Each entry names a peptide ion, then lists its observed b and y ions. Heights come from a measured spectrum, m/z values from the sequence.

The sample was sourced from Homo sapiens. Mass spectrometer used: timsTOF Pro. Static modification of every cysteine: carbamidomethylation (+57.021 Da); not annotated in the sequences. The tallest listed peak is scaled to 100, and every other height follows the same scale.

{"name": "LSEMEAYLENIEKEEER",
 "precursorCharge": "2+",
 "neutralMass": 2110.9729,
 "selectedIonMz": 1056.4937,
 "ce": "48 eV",
 "masses": [304.1616, 330.1660, 433.2041, 461.2065, 562.2467, 590.2490, 661.2861, 690.3417, 819.3843, 824.3495, 932.4683, 937.4335, 1046.5112, 1066.4762, 1175.5538, 1288.6379, 1293.6031, 1451.7013, 1651.7810],
 "heights": [100, 39, 49, 34, 59, 34, 41, 59, 38, 78, 42, 33, 19, 26, 9, 28, 9, 9, 28],
 "label": ["y2", "b3", "y3", "b4", "y4", "b5", "b6", "y5", "y6", "b7", "y7", "b8", "y8", "b9", "y9", "y10", "b11", "y11", "y13"]}

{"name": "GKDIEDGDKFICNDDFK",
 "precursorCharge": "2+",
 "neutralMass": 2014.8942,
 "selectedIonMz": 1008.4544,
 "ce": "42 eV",
 "masses": [294.1812, 301.1506, 409.2082, 414.2347, 543.2773, 658.3043, 798.3087, 830.3527, 911.3928, 958.4476, 1105.5160, 1186.5562, 1218.6001, 1378.6307, 1607.7006],
 "heights": [100, 80, 14, 59, 87, 39, 19, 93, 100, 71, 65, 49, 55, 29, 30],
 "label": ["y2", "b3", "y3", "b4", "b5", "b6", "y6", "b8", "y7", "b9", "b10", "y9", "b11", "b12", "b14"]}

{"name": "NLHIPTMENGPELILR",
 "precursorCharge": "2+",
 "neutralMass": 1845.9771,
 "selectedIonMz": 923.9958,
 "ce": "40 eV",
 "masses": [365.1932, 401.2871, 478.2773, 514.3712, 575.3300, 676.3777, 797.4880, 936.4608, 1107.5251, 1272.6616, 1369.7144, 1482.7985],
 "heights": [49, 38, 100, 6, 13, 19, 27, 12, 7, 24, 34, 30],
 "label": ["b3", "y3", "b4", "y4", "b5", "b6", "y7", "b8", "b10", "y11", "y12", "y13"]}

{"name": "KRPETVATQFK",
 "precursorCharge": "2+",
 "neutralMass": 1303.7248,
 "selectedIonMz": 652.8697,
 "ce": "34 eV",
 "masses": [285.2033, 294.1812, 422.2398, 511.2987, 523.2875, 594.3246, 612.3464, 693.3930, 711.4148, 782.4519, 794.4407, 883.4996, 1011.5582, 1020.5360, 1158.6266, 1176.6372],
 "heights": [52, 95, 100, 17, 35, 64, 39, 30, 53, 48, 48, 53, 64, 20, 36, 9],
 "label": ["b2", "y2", "y3", "b4", "y4", "y5", "b5", "y6", "b6", "b7", "y7", "b8", "b9", "y9", "b10", "y10"]}

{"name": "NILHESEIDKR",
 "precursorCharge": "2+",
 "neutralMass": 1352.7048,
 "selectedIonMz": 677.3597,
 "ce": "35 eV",
 "masses": [228.1343, 303.2139, 341.2183, 418.2408, 478.2773, 531.3250, 607.3198, 660.3675, 694.3519, 747.3995, 876.4421, 936.4785, 1013.5010, 1051.5055, 1126.5851],
 "heights": [46, 100, 43, 21, 34, 51, 45, 33, 9, 57, 82, 9, 61, 33, 22],
 "label": ["b2", "y2", "b3", "y3", "b4", "y4", "b5", "y5", "b6", "y6", "y7", "b8", "y8", "b9", "y9"]}

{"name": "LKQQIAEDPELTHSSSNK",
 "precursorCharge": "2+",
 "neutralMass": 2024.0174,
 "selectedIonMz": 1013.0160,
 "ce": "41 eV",
 "masses": [242.1863, 370.2449, 435.2198, 498.3035, 522.2518, 611.3875, 659.3107, 682.4246, 760.3584, 811.4672, 926.4942, 1099.5378, 1414.6445, 1590.8123],
 "heights": [45, 100, 50, 59, 17, 19, 83, 55, 41, 86, 69, 19, 41, 17],
 "label": ["b2", "b3", "y4", "b4", "y5", "b5", "y6", "b6", "y7", "b7", "b8", "y10", "y13", "b14"]}

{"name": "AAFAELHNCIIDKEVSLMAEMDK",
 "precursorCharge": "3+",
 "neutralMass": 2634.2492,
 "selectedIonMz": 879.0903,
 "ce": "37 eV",
 "masses": [262.1397, 290.1499, 361.1870, 393.1802, 419.1959, 490.2296, 507.7267, 522.2228, 564.2687, 576.7674, 593.2599, 603.3137, 640.8149, 698.3284, 724.3004, 740.3726, 754.8704, 806.8931, 837.3845, 854.4155, 856.4272, 899.9432, 924.4165, 948.4492, 956.4853, 1014.4462, 1016.9786, 1022.0056, 1023.4849, 1073.5208, 1127.5303, 1152.5275, 1173.5605, 1240.6143, 1245.0791, 1247.0947, 1282.6133, 1355.6412, 1621.8175],
 "heights": [90, 42, 96, 34, 61, 44, 40, 70, 12, 69, 86, 26, 70, 93, 41, 38, 90, 61, 24, 92, 62, 77, 57, 80, 50, 26, 100, 57, 46, 72, 60, 29, 48, 13, 48, 62, 38, 63, 26],
 "label": ["y2", "b3", "b4", "y3", "y7++", "b5", "b9++", "y4", "b10++", "y10++", "y5", "b6", "y11++", "y12++", "y6", "b7", "y13++", "b14++", "y7", "b8", "b15++", "b16++", "y8", "y16++", "b17++", "b9", "y17++", "b18++", "y9", "y18++", "b10", "y10", "y20++", "b11", "b22++", "y21++", "y22++", "b12", "y14"]}

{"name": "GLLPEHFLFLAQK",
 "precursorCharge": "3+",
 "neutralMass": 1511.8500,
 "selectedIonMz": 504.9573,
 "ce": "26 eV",
 "masses": [275.1714, 284.1969, 346.2085, 459.2926, 502.2898, 566.8111, 606.3610, 615.3375, 647.3511, 671.8795, 683.8795, 719.4451, 866.5134, 907.5036, 1003.5724, 1132.6150],
 "heights": [7, 23, 14, 27, 100, 5, 35, 71, 5, 63, 5, 17, 21, 10, 13, 5],
 "label": ["y2", "b3", "y3", "y4", "y8++", "y9++", "y5", "y10++", "b6", "y11++", "b12++", "y6", "y7", "b8", "y8", "y9"]}

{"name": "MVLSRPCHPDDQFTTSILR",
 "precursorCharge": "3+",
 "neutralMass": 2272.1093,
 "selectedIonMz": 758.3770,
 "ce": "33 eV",
 "masses": [231.1162, 488.3191, 491.2415, 589.3668, 597.2814, 646.8277, 654.7948, 690.4145, 718.8241, 792.3583, 837.4829, 842.8821, 843.8989, 844.4168, 965.4655, 965.5414, 981.4757, 1022.0074, 1071.5416, 1080.5684, 1195.5953],
 "heights": [90, 11, 33, 41, 41, 55, 100, 39, 28, 11, 26, 39, 81, 30, 50, 27, 14, 69, 30, 23, 33],
 "label": ["b2", "y4", "b8++", "y5", "b10++", "y11++", "b11++", "y6", "b12++", "b13++", "y7", "b14++", "y14++", "b7", "y16++", "y8", "b8", "y17++", "y18++", "y9", "y10"]}

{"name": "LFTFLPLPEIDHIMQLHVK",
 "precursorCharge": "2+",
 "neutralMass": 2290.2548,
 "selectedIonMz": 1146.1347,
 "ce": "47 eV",
 "masses": [362.2074, 383.2401, 509.2758, 622.3599, 624.3828, 719.4127, 755.4233, 832.4968, 1005.5662, 1058.5920, 1120.5931, 1286.7031, 1669.9094],
 "heights": [51, 51, 86, 65, 53, 100, 79, 26, 74, 26, 58, 81, 49],
 "label": ["b3", "y3", "b4", "b5", "y5", "b6", "y6", "b7", "y8", "b9", "y9", "b11", "y14"]}

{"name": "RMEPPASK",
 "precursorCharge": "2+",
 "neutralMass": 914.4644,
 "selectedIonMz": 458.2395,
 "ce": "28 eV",
 "masses": [234.1448, 288.1489, 402.2347, 417.1915, 499.2875, 514.2442, 611.2970, 628.3301, 682.3341, 759.3705, 769.3661],
 "heights": [38, 22, 26, 100, 27, 35, 17, 22, 59, 12, 31],
 "label": ["y2", "b2", "y4", "b3", "y5", "b4", "b5", "y6", "b6", "y7", "b7"]}